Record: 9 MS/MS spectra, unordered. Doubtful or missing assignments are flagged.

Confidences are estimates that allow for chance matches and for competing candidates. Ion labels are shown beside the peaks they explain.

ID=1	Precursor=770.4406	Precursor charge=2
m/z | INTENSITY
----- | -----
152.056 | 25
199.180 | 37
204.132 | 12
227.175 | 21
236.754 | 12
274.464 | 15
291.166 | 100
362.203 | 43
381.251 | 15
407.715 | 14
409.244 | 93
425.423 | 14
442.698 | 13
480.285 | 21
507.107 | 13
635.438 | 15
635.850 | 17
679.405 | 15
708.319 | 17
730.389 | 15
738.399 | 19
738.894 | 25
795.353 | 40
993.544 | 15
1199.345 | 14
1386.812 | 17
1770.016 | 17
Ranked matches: no peptide assigned

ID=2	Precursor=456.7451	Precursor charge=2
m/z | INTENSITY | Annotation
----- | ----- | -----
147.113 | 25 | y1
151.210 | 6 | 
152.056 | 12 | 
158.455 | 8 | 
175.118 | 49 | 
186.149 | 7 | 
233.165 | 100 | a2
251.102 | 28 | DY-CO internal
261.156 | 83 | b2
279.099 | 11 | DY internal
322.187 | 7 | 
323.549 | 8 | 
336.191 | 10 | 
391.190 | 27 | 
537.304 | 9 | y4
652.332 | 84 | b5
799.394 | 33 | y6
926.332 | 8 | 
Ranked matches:
- LFDYLNK, highly likely
Formula: C44H65N9O12

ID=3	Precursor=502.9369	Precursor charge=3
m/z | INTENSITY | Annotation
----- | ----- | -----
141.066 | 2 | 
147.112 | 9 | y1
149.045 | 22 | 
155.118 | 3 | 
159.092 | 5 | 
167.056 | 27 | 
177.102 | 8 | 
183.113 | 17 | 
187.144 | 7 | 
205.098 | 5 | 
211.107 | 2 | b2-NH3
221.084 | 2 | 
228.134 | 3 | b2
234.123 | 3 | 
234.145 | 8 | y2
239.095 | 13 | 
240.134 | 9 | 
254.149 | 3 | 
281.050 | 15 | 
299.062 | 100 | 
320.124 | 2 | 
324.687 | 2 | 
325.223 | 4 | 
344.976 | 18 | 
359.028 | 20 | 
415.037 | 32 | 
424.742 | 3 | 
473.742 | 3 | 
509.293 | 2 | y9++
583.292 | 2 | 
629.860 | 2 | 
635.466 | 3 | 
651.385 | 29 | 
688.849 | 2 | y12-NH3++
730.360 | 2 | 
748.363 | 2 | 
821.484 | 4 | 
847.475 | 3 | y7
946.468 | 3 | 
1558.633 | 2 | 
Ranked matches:
- LNFDGLHYLTVSK, highly likely
Formula: C70H107N17O20
Protein: Kettin homolog (ketn-1, V6CLP5)
Position in protein: 4146-4158

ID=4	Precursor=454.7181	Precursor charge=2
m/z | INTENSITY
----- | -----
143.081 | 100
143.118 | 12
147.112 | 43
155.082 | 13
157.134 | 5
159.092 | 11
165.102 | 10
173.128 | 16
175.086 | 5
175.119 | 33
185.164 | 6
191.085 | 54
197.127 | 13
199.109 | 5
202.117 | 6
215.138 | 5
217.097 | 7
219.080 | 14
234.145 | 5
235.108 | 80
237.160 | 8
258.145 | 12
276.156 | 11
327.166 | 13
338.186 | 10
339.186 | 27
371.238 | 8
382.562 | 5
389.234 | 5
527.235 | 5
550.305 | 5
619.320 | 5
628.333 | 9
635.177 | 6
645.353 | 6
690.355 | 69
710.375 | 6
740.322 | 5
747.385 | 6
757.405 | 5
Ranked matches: unidentified

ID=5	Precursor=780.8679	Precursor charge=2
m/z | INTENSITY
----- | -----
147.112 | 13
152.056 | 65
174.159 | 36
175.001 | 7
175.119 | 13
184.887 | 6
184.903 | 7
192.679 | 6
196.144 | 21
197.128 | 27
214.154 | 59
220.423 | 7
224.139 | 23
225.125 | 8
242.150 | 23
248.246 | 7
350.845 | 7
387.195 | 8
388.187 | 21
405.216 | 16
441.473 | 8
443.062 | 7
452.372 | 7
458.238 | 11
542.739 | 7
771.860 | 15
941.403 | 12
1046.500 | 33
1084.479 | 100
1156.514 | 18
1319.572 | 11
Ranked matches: unidentified

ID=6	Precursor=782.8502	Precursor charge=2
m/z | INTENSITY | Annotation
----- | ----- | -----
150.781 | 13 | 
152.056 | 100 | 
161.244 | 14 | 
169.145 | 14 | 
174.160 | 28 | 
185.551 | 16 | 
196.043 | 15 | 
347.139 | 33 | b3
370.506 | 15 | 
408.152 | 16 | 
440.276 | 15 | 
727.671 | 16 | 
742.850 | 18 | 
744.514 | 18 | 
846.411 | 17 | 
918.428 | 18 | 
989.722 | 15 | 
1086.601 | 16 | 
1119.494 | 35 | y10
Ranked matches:
- MSQVLWDGGEDAEK, about even

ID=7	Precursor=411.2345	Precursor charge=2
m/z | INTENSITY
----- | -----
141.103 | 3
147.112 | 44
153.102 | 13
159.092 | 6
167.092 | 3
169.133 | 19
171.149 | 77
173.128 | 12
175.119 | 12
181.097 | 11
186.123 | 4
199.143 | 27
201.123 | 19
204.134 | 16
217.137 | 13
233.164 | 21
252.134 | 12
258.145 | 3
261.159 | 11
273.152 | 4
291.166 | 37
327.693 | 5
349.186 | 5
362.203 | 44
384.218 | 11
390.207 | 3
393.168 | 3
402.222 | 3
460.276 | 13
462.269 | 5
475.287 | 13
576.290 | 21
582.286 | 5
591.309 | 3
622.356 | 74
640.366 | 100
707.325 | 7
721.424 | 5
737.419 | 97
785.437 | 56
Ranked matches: unknown

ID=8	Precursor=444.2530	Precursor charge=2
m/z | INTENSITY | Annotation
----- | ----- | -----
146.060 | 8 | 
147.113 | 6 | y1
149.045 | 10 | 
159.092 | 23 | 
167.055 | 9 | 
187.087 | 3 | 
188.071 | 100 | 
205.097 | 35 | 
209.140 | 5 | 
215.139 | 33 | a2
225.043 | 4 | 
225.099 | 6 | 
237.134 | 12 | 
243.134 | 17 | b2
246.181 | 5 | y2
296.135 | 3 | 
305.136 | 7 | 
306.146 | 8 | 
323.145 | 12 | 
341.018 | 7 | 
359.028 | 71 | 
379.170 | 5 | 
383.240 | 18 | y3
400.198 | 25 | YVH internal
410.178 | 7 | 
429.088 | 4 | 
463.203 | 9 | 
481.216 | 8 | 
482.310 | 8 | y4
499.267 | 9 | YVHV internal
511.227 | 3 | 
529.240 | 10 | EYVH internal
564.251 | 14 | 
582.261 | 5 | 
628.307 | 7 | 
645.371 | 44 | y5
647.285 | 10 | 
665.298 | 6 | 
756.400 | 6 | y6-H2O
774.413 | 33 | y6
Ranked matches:
- IEYVHVK, almost certain
Formula: C42H66N10O11
Protein: Casein kinase I isoform alpha (kin-19, P42168)
Position in protein: 123-129

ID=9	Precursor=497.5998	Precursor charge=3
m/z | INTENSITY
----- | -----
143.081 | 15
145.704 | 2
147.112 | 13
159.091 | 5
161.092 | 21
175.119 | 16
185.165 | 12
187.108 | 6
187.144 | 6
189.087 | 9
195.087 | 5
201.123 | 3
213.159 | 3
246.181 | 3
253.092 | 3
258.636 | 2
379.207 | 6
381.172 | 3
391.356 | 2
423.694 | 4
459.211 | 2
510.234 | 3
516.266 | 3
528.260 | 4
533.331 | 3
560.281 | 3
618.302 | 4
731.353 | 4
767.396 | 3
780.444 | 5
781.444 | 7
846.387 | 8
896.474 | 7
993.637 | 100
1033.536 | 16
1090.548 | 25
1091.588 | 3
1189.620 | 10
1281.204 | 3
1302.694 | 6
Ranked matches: none found

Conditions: In terms of species, the sample is from Caenorhabditis elegans. Peptides were generated by digestion with trypsin. The peptides were measured on Q Exactive. Multiply charged fragments may be listed at their singly charged m/z, since the data were charge-deconvoluted.